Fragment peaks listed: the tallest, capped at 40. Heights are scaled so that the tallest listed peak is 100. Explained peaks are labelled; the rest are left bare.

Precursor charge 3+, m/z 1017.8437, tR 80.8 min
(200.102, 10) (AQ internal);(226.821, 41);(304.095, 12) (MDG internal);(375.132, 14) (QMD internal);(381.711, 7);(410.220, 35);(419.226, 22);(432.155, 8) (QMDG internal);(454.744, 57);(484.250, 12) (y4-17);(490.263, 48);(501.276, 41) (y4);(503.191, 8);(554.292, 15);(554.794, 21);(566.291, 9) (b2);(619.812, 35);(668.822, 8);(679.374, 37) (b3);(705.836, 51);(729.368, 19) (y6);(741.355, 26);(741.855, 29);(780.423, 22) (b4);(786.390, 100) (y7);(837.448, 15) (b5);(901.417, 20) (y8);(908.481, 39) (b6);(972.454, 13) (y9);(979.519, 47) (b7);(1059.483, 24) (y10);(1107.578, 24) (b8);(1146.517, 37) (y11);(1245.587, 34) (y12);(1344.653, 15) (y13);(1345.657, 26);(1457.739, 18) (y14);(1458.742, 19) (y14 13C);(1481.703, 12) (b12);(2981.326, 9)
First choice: [TMTpro]-NM[Oxidation]ITGAAQMDGAILVVSSADGPMPQTR
Conf.: 99%
Modifications: a TMTpro tag on the N-terminus and oxidation on M2
Formula: C121[13C]7H216N34[15N]2O43S3
Monoisotopic mass: 3050.5160 Da
Error: -2.2 ppm
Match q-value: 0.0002
Protein: Elongation factor Tu (tuf, Q6MJ00)
Protein's organism: Bdellovibrio bacteriovorus
Neutral mass: 3050.509 Da

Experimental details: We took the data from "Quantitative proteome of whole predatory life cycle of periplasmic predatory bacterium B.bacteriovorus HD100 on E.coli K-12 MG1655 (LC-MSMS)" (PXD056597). Sample source (organism): Bdellovibrio bacteriovorus HD100. Sample conditions: strain: HD100 and K-12 MG1655; material: cell pellet; genotype: wild type; medium: Ca/HEPES buffer. enzyme=trypsin. Acquisition instrument: Orbitrap Fusion Lumos.